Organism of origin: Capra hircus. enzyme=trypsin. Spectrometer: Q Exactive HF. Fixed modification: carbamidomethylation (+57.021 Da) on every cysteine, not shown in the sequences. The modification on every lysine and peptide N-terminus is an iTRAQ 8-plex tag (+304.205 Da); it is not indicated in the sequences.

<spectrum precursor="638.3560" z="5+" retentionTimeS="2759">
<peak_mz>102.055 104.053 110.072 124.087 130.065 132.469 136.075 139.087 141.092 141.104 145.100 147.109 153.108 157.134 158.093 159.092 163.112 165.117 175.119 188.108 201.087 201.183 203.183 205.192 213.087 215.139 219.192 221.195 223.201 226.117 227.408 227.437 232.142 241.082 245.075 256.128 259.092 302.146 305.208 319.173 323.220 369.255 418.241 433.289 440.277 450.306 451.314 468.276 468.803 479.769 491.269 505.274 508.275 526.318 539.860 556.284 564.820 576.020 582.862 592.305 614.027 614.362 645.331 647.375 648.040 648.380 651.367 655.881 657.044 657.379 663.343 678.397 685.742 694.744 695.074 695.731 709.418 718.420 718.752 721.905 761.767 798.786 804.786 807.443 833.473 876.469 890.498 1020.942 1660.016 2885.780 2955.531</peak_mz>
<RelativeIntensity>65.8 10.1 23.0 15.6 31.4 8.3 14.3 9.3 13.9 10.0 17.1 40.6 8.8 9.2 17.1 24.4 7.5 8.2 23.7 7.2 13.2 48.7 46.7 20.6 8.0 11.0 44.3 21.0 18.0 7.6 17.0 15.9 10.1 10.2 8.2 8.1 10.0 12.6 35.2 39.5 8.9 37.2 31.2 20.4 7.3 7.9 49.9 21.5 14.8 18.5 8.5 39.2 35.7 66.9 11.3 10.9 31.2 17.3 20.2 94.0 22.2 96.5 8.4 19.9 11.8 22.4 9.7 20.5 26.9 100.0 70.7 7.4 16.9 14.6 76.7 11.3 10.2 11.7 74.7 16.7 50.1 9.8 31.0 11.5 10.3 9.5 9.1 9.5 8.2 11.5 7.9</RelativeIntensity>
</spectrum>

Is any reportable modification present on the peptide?
None.

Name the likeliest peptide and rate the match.
KQADLEKDELAEELASSVSGR - 99%

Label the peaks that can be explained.
175.119 y1; 232.142 y2; 319.173 y3; 418.241 y4; 505.274 y5; 592.305 y6; 663.343 y7; 369.255 b1++; 433.289 b2++; 468.803 b3++; 526.318 b4++; 582.862 b5++; 647.375 b6++; 576.020 b7+++; 614.362 b8+++; 657.379 b9+++; 695.074 b10+++; 718.752 b11+++; 761.767 b12+++; 804.786 b13+++; 158.093 y1-NH3; 302.146 y3-NH3; 645.331 y7-H2O; 201.087 int(AE); 241.082 int(EE-H2O); 245.075 int(DE); 259.092 int(EE); 102.055 imm E